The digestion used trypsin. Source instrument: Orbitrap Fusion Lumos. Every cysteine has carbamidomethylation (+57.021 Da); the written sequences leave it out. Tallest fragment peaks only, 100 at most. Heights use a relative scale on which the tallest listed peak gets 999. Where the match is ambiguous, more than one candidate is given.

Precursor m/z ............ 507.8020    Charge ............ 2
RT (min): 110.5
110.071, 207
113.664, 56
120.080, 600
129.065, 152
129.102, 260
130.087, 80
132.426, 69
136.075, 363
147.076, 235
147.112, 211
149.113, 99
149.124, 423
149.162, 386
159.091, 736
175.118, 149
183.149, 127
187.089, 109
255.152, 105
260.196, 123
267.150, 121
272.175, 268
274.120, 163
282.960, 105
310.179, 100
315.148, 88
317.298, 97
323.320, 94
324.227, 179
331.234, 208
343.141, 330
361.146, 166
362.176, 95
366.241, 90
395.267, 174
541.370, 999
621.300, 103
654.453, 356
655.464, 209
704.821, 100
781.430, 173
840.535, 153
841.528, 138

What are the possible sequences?
1) SSWLPLLAK: almost certain, 98%

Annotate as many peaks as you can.
129.10 y1-H2O | 130.09 y1-NH3 | 147.08 a2 | 147.11 y1 | 159.09 immonium W | 324.23 int. LPL | 331.23 y3 | 343.14 b3-H2O | 361.15 b3 | 395.27 int. PLLA | 541.37 y5 | 654.45 y6 | 840.54 y7

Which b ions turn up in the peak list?
b3.